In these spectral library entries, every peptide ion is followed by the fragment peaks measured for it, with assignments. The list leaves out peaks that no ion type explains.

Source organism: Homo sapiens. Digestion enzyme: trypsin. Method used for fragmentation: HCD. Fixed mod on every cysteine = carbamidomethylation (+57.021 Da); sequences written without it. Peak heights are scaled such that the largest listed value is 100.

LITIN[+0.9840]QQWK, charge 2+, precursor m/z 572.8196
101.071   5 = Imm-Q
129.102   10 = y1-H2O
130.086   6 = y1-NH3
147.112   10 = y1
187.143   23 = IT-CO internal
197.127   4 = IT-H2O internal
199.179   100 = a2
215.138   13 = IT internal
227.174   27 = b2
244.092   4 = N[+0.9840]Q internal
257.122   2 = QQ internal
310.211   8 = b3-H2O
328.221   6 = b3
333.190   10 = y2
372.148   6 = N[+0.9840]QQ internal
443.240   3 = y3-H2O
444.220   4 = y3-NH3
461.249   5 = y3
507.274   3 = y8-H2O++
563.816   3 = p-H2O++
589.307   8 = y4
687.308   2 = y5-NH3
704.332   27 = y5
817.415   13 = y6
901.441   3 = y7-NH3
918.462   68 = y7
1031.550   4 = y8
Probability: 0.95
Alternatives: LITINQ[+0.9840]QWK, 0.05

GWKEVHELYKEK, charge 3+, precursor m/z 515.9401
129.102   100 = y1-H2O
130.086   19 = y1-NH3
136.076   10 = Imm-Y
147.113   18 = y1
159.092   12 = Imm-W
216.113   37 = a2
244.108   11 = b2
258.145   15 = y2-H2O
276.156   7 = y2
348.167   4 = EVH-H2O internal
357.213   4 = KEV internal
362.181   4 = HEL-H2O internal
366.177   8 = EVH internal
369.192   3 = b6++
380.193   4 = HEL internal
404.250   6 = y3
433.713   4 = b7++
473.754   6 = y7++
494.272   6 = KEVH internal
495.221   4 = EVHE internal
501.246   4 = b4
567.314   9 = y4
578.802   5 = y9-H2O++
651.856   7 = y10++
680.398   7 = y5
791.426   4 = y6-H2O
809.439   7 = y6
946.502   5 = y7
Probability: 0.99